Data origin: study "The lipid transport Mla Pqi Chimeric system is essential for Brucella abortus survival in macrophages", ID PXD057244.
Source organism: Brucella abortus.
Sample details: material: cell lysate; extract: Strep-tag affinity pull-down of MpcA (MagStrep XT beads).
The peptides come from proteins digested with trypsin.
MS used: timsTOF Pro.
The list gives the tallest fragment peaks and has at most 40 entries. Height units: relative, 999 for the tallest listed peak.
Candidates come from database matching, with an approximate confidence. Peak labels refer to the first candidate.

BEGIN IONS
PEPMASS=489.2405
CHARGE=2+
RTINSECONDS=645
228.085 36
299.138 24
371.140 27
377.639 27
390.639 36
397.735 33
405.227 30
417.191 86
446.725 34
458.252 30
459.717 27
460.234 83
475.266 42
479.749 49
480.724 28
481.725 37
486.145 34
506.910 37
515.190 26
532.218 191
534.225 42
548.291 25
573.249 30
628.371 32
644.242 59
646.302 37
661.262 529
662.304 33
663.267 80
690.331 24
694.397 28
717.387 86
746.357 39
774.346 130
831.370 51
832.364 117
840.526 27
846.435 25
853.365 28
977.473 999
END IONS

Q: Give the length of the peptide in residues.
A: Residues: 8.

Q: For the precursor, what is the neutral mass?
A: 976.466 Da = 2 × (m/z − 1.00728).

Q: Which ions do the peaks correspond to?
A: b3+ (417.191) | precursor-NH3++ (480.724) | b4-NH3+ (515.190) | b4+ (532.218) | b5-NH3+ (644.242) | b5+ (661.262) | y6+ (690.331) | b6+ (774.346) | b7+ (831.370) | precursor+ (977.473)

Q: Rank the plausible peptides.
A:
1. RMEDEIGK - almost certain, 99%

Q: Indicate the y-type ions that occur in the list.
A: y6.